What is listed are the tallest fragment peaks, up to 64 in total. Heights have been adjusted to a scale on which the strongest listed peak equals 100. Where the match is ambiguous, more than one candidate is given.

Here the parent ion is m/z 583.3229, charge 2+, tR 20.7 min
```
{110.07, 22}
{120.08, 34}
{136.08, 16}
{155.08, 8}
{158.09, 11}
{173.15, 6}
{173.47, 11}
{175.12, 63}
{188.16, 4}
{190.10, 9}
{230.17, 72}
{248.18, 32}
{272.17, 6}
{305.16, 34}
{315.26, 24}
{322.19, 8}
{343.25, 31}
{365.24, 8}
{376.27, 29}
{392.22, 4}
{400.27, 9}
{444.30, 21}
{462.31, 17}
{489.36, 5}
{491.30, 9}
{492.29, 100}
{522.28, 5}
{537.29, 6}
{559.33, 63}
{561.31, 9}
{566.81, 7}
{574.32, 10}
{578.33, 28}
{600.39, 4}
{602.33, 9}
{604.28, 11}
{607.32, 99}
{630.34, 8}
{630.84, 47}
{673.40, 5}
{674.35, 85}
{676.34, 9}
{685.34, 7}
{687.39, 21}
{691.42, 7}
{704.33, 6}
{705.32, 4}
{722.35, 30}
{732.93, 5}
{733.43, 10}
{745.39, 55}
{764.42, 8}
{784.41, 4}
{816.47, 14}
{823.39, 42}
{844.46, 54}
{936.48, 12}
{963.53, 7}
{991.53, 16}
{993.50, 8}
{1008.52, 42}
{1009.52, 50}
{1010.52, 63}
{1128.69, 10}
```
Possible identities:
  [TMT6plex]-ITN[Deamidated]DAVFR (confidence 0.99)
Mods: a TMT 6/10/11-plex tag on the N-terminus and deamidation on N3
Theoretical neutral mass: 1164.6342 Da
Error: -2.5 ppm
Matched intensity: 60%
Cleavages seen: 7 of 7
Protein's organism: Chaetomium thermophilum
Order not shown by the fragments: none
Peaks accounted for: 120.08 is imm F; 158.09 is y1-NH3; 175.12 is y1; 230.17 is tag ion; 305.16 is y2-NH3; 315.26 is a1; 322.19 is y2; 343.25 is b1; 444.30 is b2; 492.29 is y4; 559.33 is b3; 574.32 is precursor-H2O(2+); 607.32 is y5; 674.35 is b4; 704.33 is y6-H2O; 705.32 is y6-NH3; 722.35 is y6; 745.39 is b5; 816.47 is a6; 823.39 is y7; 844.46 is b6; 963.53 is a7; 991.53 is b7

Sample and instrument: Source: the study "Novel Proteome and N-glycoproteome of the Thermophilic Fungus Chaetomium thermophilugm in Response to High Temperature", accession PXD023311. The sample comes from Thermochaetoides thermophila. Experimental condition: strain: CGMCC 3.17990; material: mycelium; medium: CCM medium; time: 3 days growth; temperature: 30, 50 and 55 °C mixed in one TMT set; fraction: 13. Protein cleavage by trypsin. Data were collected with HCD fragmentation on Q Exactive Plus.